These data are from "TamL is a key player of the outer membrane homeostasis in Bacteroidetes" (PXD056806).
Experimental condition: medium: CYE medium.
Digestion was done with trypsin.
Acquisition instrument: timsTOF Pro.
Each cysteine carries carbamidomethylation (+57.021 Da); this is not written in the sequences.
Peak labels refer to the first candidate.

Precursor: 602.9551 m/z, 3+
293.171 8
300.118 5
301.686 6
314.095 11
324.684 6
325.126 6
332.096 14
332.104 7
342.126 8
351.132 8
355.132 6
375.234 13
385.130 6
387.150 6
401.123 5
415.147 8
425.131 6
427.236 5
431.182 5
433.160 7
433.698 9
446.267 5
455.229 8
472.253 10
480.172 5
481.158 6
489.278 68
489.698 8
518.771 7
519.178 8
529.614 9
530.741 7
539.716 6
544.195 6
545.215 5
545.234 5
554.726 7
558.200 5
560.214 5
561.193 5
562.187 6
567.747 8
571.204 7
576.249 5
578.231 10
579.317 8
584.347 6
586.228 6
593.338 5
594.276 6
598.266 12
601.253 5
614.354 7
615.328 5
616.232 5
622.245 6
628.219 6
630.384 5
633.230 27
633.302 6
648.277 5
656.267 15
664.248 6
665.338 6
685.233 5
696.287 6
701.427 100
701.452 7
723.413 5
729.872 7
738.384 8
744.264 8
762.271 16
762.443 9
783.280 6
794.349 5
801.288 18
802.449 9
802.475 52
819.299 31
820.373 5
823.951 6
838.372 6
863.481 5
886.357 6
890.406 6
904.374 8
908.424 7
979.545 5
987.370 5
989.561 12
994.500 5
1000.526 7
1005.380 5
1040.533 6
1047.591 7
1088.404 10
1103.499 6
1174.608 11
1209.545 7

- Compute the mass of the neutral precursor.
  Using (m/z − 1.00728) × 3, the mass is 1805.843 Da.

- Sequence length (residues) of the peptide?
  It contains 16 residues.

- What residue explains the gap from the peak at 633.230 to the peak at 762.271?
  They sit 129.041 apart, and that matches glutamate (E) (residue mass 129.043).

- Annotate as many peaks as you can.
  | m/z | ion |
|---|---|
| 293.171 | y5-NH3 2+ |
| 301.686 | y5 2+ |
| 314.095 | b3-H2O |
| 332.104 | b3 |
| 375.234 | y3 |
| 387.150 | int EAEG |
| 415.147 | b4-H2O |
| 433.160 | b4 |
| 472.253 | y4-NH3 |
| 489.278 | y4 |
| 544.195 | b5-H2O |
| 584.347 | y5-H2O |
| 633.230 | b6 |
| 701.427 | y6 |
| 729.872 | y13-NH3 2+ |
| 738.384 | y13 2+ |
| 744.264 | b7-H2O |
| 762.271 | b7 |
| 801.288 | b8-H2O |
| 802.475 | y7 |
| 819.299 | b8 |
| 987.370 | b9-H2O |
| 1005.380 | b9 |
| 1088.404 | b10-H2O |
| 1174.608 | y10 |

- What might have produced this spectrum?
  DSETEAEGWTVINSLR
Match confidence: high, 99%